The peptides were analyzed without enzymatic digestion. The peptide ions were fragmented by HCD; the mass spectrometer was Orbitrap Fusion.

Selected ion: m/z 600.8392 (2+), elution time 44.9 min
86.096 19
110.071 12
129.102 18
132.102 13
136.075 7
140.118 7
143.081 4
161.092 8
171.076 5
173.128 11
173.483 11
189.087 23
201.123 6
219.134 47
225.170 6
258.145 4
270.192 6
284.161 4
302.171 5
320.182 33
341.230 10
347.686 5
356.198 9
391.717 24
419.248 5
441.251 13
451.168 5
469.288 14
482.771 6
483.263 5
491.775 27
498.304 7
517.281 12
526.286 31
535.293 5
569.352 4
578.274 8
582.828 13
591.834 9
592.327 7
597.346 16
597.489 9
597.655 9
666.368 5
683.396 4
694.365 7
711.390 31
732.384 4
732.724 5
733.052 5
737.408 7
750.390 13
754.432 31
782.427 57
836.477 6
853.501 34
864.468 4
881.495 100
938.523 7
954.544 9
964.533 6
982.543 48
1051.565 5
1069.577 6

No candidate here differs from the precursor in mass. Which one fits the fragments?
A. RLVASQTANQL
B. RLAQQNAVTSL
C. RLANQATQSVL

Best fit: B

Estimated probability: 0.99
Assigned peaks:
L/I immonium 86.096
y1 132.102
internal TS-CO 161.092
internal TS-H2O 171.076
internal TS 189.087
y2-H2O 201.123
y2 219.134
b2 270.192
y3-H2O 302.171
y3 320.182
b3 341.230
b6-NH3++ 347.686
b6++ 356.198
b7++ 391.717
y4 419.248
b8++ 441.251
b4 469.288
b9-H2O++ 482.771
b9-NH3++ 483.263
b9++ 491.775
b10-H2O++ 526.286
b10++ 535.293
a5 569.352
p-H2O++ 591.834
p-NH3++ 592.327
b5 597.346
a6 683.396
b6-NH3 694.365
b6 711.390
y7 732.384
a7 754.432
b7 782.427
a8 853.501
b8-NH3 864.468
b8 881.495
a9 954.544
b9-H2O 964.533
b9 982.543
b10-H2O 1051.565
b10 1069.577